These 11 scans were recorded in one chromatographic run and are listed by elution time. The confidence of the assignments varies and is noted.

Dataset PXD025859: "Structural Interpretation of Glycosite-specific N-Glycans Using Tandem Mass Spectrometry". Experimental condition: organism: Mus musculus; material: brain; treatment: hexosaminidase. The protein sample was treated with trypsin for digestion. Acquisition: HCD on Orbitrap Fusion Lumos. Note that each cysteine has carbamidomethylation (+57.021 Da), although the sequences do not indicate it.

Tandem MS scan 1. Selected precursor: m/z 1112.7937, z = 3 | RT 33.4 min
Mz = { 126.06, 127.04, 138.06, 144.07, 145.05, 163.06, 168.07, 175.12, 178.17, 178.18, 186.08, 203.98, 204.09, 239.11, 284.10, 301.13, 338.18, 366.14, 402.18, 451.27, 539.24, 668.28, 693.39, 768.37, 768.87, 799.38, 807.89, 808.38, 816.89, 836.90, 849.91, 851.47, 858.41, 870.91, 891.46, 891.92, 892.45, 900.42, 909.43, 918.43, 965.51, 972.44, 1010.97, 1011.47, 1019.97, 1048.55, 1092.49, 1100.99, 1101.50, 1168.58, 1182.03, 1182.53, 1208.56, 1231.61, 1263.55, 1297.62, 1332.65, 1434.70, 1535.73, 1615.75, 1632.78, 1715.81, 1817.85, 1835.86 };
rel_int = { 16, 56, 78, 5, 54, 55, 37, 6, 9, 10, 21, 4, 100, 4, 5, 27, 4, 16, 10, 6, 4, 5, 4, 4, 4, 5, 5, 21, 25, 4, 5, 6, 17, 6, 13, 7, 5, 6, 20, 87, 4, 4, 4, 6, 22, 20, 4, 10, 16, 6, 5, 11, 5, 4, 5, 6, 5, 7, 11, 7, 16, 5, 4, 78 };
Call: YHTHEN[Glycan:HexNAc2Hex8]GTLEIYR selected as M+1
Reliability: strong, 90%
Intensity explained: 59%
Source protein: Neural cell adhesion molecule L1-like protein (Chl1, P70232)
Protein's organism: Mus musculus
Explained peaks: 175.12 y1, 338.18 y2, 451.27 y3, 693.39 y5, 851.47 y7, 965.51 y8, 1231.61 y10, 1332.65 y11, 301.13 b2, 402.18 b3, 539.24 b4, 668.28 b5, 1182.53 b10, 138.06 ox HexNAc fragment, 144.07 ox HexNAc fragment, 168.07 ox HexNAc-2H2O, 186.08 ox HexNAc-H2O, 204.09 ox HexNAc, 366.14 ox HexHexNAc, 816.89 Y0++, 918.43 Y1++, 1019.97 Y2++, 1100.99 Y3++, 1182.03 Y4++, 1632.78 Y0, 1835.86 Y1, 239.11 internal-HT, 1101.50 Y3++ iso1

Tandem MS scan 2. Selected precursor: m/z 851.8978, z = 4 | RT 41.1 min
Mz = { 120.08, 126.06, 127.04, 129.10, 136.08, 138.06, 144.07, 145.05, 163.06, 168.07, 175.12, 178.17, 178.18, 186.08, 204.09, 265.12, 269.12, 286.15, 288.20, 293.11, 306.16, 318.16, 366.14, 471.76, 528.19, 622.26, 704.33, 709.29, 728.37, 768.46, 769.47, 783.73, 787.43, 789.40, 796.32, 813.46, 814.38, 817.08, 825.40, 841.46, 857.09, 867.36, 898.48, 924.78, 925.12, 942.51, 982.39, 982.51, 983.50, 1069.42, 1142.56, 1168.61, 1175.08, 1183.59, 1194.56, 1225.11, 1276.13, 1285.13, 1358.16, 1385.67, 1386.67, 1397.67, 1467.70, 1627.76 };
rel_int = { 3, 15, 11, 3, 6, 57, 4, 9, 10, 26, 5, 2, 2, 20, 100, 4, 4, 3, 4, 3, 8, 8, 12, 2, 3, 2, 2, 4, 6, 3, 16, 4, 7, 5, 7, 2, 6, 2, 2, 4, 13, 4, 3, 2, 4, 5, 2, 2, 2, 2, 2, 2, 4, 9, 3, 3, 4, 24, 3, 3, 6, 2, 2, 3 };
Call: ERPPTFLTPEGN[Glycan:HexNAc2Hex3Fuc1]ESHKEELR
Reliability: strong, 90%
Intensity explained: 66%
Source protein: Neuronal cell adhesion molecule (Nrcam, Q810U4)
Protein's organism: Mus musculus
Explained peaks: 175.12 y1, 288.20 y2, 898.48 y7, 286.15 b2, 728.37 b6, 841.46 b7, 942.51 b8, 471.76 b8++, 1168.61 b10, 704.33 y12-NH3++, 269.12 b2-NH3, 813.46 a7, 138.06 ox HexNAc fragment, 144.07 ox HexNAc fragment, 168.07 ox HexNAc-2H2O, 186.08 ox HexNAc-H2O, 204.09 ox HexNAc, 366.14 ox HexHexNAc, 528.19 ox Hex2HexNAc, 789.40 Y0+++, 857.09 Y1+++, 924.78 Y2+++, 1183.59 Y0++, 1285.13 Y1++, 1358.16 Y1+Fuc++, 1386.67 Y2++, 1467.70 Y3++, 120.08 F immonium, 925.12 Y2+++ iso1

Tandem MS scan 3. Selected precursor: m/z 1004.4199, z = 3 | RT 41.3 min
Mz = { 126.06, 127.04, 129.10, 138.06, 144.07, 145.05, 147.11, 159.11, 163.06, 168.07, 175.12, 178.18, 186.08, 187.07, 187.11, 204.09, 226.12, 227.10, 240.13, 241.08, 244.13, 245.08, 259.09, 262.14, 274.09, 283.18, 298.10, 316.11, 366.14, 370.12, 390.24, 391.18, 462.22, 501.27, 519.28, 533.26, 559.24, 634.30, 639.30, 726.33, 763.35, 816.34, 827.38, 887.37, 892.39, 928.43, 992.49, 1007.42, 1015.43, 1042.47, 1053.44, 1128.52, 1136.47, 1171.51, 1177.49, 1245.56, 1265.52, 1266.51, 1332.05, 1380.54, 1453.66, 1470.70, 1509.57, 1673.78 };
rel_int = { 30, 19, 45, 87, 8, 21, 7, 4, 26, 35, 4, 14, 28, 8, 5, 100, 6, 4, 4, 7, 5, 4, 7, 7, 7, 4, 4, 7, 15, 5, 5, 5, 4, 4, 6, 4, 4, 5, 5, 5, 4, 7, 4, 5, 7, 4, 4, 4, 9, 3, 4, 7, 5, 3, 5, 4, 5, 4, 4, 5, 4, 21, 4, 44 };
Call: SVLEN[Glycan:HexNAc2Hex7]TTSYEEAK
Reliability: strong, 90%
Intensity explained: 59%
Source protein: Acid ceramidase (Asah1, Q9WV54)
Protein's organism: Mus musculus
Explained peaks: 147.11 y1, 639.30 y5, 726.33 y6, 827.38 y7, 928.43 y8, 1042.47 y9, 1171.51 y10, 187.11 b2, 129.10 y1-H2O, 159.11 a2, 138.06 ox HexNAc fragment, 144.07 ox HexNAc fragment, 168.07 ox HexNAc-2H2O, 186.08 ox HexNAc-H2O, 204.09 ox HexNAc, 366.14 ox HexHexNAc, 1470.70 Y0, 1673.78 Y1, 241.08 internal-EE-H2O, 259.09 internal-EE

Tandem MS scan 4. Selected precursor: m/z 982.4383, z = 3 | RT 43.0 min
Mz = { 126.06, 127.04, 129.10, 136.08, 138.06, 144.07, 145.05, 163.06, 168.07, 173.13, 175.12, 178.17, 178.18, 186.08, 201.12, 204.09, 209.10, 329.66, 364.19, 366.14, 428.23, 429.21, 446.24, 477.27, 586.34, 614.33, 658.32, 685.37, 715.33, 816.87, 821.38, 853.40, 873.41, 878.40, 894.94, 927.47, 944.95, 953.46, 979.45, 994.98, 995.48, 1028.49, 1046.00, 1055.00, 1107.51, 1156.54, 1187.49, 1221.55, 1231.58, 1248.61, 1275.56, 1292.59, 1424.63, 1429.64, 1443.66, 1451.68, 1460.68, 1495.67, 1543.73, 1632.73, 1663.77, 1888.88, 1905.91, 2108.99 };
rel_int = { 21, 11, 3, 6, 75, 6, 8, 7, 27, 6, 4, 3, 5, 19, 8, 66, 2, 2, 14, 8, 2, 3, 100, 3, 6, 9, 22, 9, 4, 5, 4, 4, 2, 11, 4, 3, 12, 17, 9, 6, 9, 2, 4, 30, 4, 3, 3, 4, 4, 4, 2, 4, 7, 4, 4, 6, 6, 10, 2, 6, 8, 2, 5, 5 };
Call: TVYLHANQTGYPDPSSR plus an N-glycan near 1038 Da; its composition is open, taking the precursor as the M+1 isotope peak
Reliability: strong, 90%
Explained peaks: 175.12 y1, 446.24 y4, 658.32 y6, 329.66 y6++, 821.38 y7, 878.40 y8, 979.45 y9, 1107.51 y10, 1221.55 y11, 1292.59 y12, 1429.64 y13, 715.33 y13++, 853.40 y15++, 201.12 b2, 364.19 b3, 477.27 b4, 614.33 b5, 685.37 b6, 927.47 b8, 1248.61 b11, 1460.68 b13, 428.23 y4-H2O, 429.21 y4-NH3, 1275.56 y12-NH3, 1231.58 b11-NH3, 1443.66 b13-NH3, 173.13 a2, 586.34 a5, 138.06 ox HexNAc fragment, 144.07 ox HexNAc fragment, 168.07 ox HexNAc-2H2O, 186.08 ox HexNAc-H2O, 204.09 ox HexNAc, 366.14 ox HexHexNAc, 953.46 Y0++, 1055.00 Y1++, 1156.54 Y2++, 1905.91 Y0, 2108.99 Y1, 209.10 internal-HA, 136.08 Y immonium

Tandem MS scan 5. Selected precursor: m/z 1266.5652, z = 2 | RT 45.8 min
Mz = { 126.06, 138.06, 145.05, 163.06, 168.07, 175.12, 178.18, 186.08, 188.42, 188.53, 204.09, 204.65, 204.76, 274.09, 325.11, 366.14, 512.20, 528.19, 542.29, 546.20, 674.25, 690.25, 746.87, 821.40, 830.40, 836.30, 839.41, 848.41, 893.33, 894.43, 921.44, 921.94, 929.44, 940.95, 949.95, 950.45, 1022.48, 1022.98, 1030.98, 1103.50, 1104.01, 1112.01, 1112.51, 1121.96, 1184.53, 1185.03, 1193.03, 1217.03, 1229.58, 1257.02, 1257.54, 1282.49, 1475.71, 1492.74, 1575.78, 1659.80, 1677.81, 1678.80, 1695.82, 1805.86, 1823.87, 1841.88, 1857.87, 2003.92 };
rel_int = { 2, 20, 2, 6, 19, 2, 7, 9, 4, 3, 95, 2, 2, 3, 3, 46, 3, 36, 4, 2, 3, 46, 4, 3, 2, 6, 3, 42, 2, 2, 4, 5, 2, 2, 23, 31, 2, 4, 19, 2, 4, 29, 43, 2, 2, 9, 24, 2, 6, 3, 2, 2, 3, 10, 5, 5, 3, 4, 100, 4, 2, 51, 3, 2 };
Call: no confident match

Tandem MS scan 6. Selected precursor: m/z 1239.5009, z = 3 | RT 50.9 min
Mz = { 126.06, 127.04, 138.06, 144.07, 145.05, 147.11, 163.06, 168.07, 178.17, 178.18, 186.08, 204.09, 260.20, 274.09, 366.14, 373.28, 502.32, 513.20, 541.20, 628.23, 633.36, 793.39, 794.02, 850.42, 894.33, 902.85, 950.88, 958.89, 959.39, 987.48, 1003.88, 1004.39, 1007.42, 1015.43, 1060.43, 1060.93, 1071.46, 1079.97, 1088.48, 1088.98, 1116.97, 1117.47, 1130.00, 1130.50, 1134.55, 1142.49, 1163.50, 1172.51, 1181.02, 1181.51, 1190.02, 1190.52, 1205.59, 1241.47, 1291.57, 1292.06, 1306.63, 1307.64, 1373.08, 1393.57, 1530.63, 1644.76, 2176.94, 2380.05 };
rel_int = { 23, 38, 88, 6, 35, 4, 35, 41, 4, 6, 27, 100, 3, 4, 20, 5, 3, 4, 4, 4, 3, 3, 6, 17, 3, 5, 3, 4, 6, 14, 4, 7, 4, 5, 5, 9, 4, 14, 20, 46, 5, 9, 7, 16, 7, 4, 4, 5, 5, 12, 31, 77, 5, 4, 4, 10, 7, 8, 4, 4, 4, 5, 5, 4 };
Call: WGCHSN[Glycan:HexNAc2Hex7]QTAFHGCMELLK
Reliability: strong, 90%
Intensity explained: 65%
Source protein: Contactin-associated protein 1 (Cntnap1, O54991)
Protein's organism: Mus musculus
Explained peaks: 147.11 y1, 260.20 y2, 373.28 y3, 502.32 y4, 633.36 y5, 793.39 y6, 850.42 y7, 987.48 y8, 1134.55 y9, 1205.59 y10, 1306.63 y11, 541.20 b4, 628.23 b5, 958.89 b16++, 1015.43 b17++, 513.20 b9-NH3++, 138.06 ox HexNAc fragment, 144.07 ox HexNAc fragment, 168.07 ox HexNAc-2H2O, 186.08 ox HexNAc-H2O, 204.09 ox HexNAc, 366.14 ox HexHexNAc, 1088.48 Y0++, 1190.02 Y1++, 1291.57 Y2++, 959.39 b16++ iso1, 1088.98 Y0++ iso1, 1190.52 Y1++ iso1, 1292.06 Y2++ iso1, 1307.64 y11 iso1

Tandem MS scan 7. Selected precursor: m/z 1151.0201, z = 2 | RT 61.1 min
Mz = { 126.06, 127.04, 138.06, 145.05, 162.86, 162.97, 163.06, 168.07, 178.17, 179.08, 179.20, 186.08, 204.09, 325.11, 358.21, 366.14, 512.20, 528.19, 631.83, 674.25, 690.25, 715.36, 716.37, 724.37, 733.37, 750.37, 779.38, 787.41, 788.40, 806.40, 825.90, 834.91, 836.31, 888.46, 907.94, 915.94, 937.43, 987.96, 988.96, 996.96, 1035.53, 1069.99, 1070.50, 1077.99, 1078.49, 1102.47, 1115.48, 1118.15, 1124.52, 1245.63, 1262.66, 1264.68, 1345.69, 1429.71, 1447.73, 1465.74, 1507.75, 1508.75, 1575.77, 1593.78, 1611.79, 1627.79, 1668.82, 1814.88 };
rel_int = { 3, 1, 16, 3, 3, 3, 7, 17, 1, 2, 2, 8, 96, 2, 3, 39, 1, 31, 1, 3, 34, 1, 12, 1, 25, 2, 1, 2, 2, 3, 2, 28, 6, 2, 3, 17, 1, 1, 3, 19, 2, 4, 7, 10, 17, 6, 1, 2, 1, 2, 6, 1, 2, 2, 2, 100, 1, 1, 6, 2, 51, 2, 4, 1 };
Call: IN[Glycan:HexNAc2Hex3Fuc1]FTAPFNPNK
Reliability: strong, 90%
Intensity explained: 80%
Explained peaks: 358.21 y3, 716.37 y6, 787.41 y7, 888.46 y8, 1035.53 y9, 138.06 ox HexNAc fragment, 168.07 ox HexNAc-2H2O, 186.08 ox HexNAc-H2O, 204.09 ox HexNAc, 366.14 ox HexHexNAc, 512.20 ox HexHexNAcFuc, 528.19 ox Hex2HexNAc, 631.83 Y0++, 733.37 Y1++, 806.40 Y1+Fuc++, 834.91 Y2++, 907.94 Y2+Fuc++, 915.94 Y3++, 996.96 Y4++, 1077.99 Y5++, 1262.66 Y0, 1465.74 Y1, 1611.79 Y1+Fuc, 1668.82 Y2, 1814.88 Y2+Fuc, 1078.49 Y5++ iso1

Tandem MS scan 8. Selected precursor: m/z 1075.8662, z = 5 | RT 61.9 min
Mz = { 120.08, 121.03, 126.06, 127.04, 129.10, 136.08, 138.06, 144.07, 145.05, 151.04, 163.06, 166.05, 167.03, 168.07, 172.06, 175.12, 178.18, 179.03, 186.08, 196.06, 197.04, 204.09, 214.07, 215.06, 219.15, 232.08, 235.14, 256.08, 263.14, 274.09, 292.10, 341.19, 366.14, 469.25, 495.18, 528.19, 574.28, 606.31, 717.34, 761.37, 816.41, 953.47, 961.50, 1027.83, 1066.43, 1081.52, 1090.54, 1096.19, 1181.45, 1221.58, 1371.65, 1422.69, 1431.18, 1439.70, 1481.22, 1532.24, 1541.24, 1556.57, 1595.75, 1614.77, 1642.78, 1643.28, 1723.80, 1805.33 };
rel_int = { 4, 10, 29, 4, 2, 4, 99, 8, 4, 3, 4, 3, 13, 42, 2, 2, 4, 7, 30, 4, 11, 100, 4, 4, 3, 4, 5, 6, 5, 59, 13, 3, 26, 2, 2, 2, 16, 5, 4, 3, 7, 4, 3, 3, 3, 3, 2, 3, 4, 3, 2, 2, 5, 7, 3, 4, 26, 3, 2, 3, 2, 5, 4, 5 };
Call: VFFGEHVHGATINFTMENQIHQHGK plus an N-glycan near 2497 Da; its composition is open
Reliability: strong, 90%
Explained peaks: 341.19 y3, 469.25 y4, 606.31 y5, 961.50 y8, 1090.54 y9, 1221.58 y10, 717.34 b6, 816.41 b7, 953.47 b8, 1081.52 b10, 129.10 y1-H2O, 219.15 a2, 138.06 ox HexNAc fragment, 144.07 ox HexNAc fragment, 168.07 ox HexNAc-2H2O, 186.08 ox HexNAc-H2O, 204.09 ox HexNAc, 366.14 ox HexHexNAc, 528.19 ox Hex2HexNAc, 1027.83 Y1+++, 1439.70 Y0++, 1541.24 Y1++, 1642.78 Y2++, 1723.80 Y3++, 120.08 F immonium, 1643.28 Y2++ iso1

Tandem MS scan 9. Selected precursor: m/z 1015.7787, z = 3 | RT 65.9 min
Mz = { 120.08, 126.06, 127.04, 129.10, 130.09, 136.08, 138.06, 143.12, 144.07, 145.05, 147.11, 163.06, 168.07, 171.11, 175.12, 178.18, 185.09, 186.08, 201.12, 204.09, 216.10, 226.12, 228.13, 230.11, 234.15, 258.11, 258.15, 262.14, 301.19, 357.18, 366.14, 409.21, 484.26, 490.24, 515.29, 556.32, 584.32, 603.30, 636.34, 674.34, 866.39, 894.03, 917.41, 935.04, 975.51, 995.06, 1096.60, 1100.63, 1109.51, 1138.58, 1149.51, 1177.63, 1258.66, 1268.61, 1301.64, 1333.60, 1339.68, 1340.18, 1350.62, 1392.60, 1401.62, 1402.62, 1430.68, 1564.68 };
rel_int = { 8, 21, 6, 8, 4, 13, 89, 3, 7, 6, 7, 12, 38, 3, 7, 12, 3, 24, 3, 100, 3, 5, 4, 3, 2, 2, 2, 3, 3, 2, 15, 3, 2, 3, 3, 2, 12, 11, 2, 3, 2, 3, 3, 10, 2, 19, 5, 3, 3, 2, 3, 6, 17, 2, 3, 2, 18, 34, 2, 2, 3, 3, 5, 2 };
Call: no reliable match

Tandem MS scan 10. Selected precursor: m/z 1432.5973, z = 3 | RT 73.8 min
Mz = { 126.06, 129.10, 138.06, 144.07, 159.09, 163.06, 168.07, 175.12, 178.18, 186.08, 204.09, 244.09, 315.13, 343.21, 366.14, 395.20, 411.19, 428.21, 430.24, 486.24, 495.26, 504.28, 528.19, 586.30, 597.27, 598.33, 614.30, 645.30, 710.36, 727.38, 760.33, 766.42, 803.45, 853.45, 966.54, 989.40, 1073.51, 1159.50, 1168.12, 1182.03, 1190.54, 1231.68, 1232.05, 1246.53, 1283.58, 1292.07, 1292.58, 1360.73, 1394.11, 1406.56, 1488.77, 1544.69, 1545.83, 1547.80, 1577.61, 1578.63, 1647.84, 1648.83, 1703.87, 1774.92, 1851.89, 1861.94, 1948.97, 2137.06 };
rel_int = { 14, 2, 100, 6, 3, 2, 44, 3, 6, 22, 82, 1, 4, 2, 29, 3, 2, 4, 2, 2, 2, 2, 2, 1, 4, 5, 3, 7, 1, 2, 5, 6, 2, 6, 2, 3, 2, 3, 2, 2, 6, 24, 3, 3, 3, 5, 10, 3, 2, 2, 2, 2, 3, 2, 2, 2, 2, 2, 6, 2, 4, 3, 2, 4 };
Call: FKLDWLGNCSGLNDDSYGYR, glycosylated (about 1915 Da of glycan, composition uncertain), taking the precursor as the M+1 isotope peak
Reliability: strong, 90%
Explained peaks: 175.12 y1, 395.20 y3, 645.30 y5, 760.33 y6, 989.40 y8, 1159.50 y10, 1246.53 y11, 1406.56 y12, 504.28 b4, 803.45 b6, 138.06 ox HexNAc fragment, 144.07 ox HexNAc fragment, 168.07 ox HexNAc-2H2O, 186.08 ox HexNAc-H2O, 204.09 ox HexNAc, 366.14 ox HexHexNAc, 528.19 ox Hex2HexNAc, 1190.54 Y0++, 1292.07 Y1++, 159.09 W immonium, 1292.58 Y1++ iso1

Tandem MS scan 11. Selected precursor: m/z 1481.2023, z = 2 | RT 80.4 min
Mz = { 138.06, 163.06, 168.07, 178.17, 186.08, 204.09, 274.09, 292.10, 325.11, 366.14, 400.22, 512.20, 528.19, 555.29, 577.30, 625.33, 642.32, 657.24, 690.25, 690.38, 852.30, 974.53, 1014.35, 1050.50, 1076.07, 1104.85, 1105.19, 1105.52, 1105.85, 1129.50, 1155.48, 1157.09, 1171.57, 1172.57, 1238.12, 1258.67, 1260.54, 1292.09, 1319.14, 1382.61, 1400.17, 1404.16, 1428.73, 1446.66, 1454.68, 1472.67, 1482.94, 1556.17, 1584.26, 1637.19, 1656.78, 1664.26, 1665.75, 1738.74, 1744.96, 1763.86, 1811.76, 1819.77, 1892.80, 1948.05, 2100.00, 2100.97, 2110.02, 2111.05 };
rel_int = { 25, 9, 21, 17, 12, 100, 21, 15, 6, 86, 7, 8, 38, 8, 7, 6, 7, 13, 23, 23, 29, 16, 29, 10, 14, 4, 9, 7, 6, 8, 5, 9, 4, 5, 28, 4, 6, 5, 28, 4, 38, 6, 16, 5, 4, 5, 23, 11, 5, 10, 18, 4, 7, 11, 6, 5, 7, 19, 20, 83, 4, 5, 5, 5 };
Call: no confident match